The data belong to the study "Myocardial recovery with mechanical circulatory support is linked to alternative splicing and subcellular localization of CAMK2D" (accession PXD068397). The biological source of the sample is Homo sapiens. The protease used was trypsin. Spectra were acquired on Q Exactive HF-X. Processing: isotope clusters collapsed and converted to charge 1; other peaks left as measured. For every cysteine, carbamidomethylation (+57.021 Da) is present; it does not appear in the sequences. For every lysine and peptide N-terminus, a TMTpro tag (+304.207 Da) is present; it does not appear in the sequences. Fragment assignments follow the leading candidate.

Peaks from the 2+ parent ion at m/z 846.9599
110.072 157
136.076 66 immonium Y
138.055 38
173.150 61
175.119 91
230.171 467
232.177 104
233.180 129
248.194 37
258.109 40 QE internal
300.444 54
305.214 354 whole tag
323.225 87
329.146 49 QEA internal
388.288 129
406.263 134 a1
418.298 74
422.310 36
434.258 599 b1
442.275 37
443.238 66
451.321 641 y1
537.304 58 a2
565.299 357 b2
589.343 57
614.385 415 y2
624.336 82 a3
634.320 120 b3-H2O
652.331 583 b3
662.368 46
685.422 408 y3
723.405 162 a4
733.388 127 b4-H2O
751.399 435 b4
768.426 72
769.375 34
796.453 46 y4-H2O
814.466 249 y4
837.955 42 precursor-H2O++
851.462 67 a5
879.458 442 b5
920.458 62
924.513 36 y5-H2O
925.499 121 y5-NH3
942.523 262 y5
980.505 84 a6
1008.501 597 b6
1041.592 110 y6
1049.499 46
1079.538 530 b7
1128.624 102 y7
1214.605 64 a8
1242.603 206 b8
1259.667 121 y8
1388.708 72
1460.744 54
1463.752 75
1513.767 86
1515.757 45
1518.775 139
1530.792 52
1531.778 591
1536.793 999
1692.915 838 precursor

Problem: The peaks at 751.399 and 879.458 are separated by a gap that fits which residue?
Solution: A gap of 128.059 fits glutamine (Q), residue mass 128.059.

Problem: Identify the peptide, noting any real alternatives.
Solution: EMSVQEAYK (high)

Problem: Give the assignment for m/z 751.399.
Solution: m/z 751.399 represents b4, namely the first 4 residues (EMSV), charge 1+.

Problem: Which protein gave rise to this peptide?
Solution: Desmoplakin (DSP, P15924), residues 2476 to 2484.

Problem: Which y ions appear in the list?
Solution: y1, y2, y3, y4, y5, y6, y7 and y8.